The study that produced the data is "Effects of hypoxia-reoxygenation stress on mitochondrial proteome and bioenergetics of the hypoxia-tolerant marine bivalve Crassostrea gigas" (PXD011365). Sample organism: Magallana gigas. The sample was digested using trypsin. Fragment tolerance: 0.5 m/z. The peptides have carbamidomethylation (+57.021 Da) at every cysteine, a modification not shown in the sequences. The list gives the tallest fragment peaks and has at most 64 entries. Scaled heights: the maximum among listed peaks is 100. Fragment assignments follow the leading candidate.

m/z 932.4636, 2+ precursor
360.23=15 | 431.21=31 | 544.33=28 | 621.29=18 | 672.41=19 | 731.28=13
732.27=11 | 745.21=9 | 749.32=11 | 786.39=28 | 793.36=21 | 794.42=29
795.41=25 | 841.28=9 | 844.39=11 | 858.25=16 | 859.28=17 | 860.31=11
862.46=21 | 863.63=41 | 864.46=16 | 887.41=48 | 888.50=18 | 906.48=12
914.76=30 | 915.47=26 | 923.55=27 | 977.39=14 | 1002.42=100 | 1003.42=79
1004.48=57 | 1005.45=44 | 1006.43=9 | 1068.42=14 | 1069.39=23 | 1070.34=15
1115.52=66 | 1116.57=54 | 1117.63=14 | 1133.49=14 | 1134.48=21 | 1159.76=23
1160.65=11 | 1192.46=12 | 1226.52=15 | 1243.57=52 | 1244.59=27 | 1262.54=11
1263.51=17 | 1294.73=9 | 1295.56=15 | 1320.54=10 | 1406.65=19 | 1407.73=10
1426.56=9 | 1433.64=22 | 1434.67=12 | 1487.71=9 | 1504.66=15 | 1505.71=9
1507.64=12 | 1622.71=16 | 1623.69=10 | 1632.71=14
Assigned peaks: 360.23 y3 +QGR; 431.21 y4 +A; 544.33 y5 +L; 672.41 y6 +Q; 786.39 y7 +N; 887.41 y8 +T; 1002.42 y9 +D; 1115.52 y10 +L; 1243.57 y11 +Q; 1406.65 y12 +Y; 1507.64 y13 +T; 1622.71 y14 +D; 621.29 b5; 749.32 b6 +Q; 862.46 b7 +L; 977.39 b8 +D; 1192.46 b10 +TN; 1320.54 b11 +Q; 1433.64 b12 +L; 1504.66 b13 +A; 1632.71 b14 +Q; 1226.52 y11-17; 731.28 b6-18; 844.39 b7-18; 1487.71 b13-17; 923.55 parent-18^2; 888.50 y8 isotope; 1003.42 y9 isotope; 1116.57 y10 isotope; 1244.59 y11 isotope; 1407.73 y12 isotope; 1434.67 b12 isotope; 1505.71 b13 isotope; 1623.69 y14 isotope
Peptide call: LQDTYQLDTNQLAQGR
ID confidence: 0.99
Elemental formula: C78H126N24O29; Bond coverage: 13 of 15; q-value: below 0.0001; Measured neutral mass: 1862.913 Da